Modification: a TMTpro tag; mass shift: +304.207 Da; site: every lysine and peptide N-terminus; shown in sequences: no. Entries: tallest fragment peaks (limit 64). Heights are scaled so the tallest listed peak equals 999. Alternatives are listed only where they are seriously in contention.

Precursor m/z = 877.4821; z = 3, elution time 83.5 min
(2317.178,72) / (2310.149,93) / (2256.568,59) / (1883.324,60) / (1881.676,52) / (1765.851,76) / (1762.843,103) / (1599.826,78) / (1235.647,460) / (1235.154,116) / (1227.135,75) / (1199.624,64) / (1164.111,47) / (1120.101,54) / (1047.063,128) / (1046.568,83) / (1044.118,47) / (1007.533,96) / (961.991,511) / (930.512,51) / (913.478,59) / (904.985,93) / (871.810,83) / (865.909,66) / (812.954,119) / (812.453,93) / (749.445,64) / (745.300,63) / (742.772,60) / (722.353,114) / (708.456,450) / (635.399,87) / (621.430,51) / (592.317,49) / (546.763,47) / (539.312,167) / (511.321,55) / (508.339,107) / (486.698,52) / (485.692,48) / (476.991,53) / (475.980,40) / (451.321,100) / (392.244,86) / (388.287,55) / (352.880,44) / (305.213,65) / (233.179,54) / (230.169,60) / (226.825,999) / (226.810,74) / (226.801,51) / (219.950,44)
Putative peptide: SFPIEELRPFASEN(deam)SLGK
Confidence: 0.90
Elemental formula: C107[13C]14H190N24[15N]4O36
Monoisotopic mass: 2629.4249 Da
Precursor mass error: -0.1 ppm
Protein: Aspartate-semialdehyde dehydrogenase (asd, Q6MQI2)
Species: Bdellovibrio bacteriovorus
Order not shown by the fragments: P3-I4, L7-N14
Fragment matches:
(2317.178,72) (unknown) / (2310.149,93) (unknown) / (2256.568,59) (unknown) / (1883.324,60) (unknown) / (1881.676,52) (unknown) / (1765.851,76) (unknown) / (1762.843,103) (unknown) / (1599.826,78) (unknown) / (1235.647,460) (unknown) / (1235.154,116) (unknown) / (1227.135,75) (unknown) / (1199.624,64) (unknown) / (1164.111,47) (unknown) / (1120.101,54) (y17++) / (1047.063,128) (y16++ isotope) / (1046.568,83) (y16++) / (1044.118,47) (unknown) / (1007.533,96) (b6) / (961.991,511) (b14++) / (930.512,51) (unknown) / (913.478,59) (unknown) / (904.985,93) (unknown) / (871.810,83) (parent-NH3+++) / (865.909,66) (unknown) / (812.954,119) (y12++ isotope) / (812.453,93) (y12++) / (749.445,64) (b4) / (745.300,63) (unknown) / (742.772,60) (unknown) / (722.353,114) (unknown) / (708.456,450) (y4) / (635.399,87) (unknown) / (621.430,51) (y3) / (592.317,49) (unknown) / (546.763,47) (unknown) / (539.312,167) (b2) / (511.321,55) (a2) / (508.339,107) (y2) / (486.698,52) (unknown) / (485.692,48) (unknown) / (476.991,53) (unknown) / (475.980,40) (unknown) / (451.321,100) (y1) / (392.244,86) (b1) / (388.287,55) (unknown) / (352.880,44) (unknown) / (305.213,65) (cleaved tag) / (233.179,54) (unknown) / (230.169,60) (unknown) / (226.825,999) (unknown) / (226.810,74) (unknown) / (226.801,51) (unknown) / (219.950,44) (unknown)

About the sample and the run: The peptides come from proteins digested with trypsin. MS instrument: Orbitrap Fusion Lumos.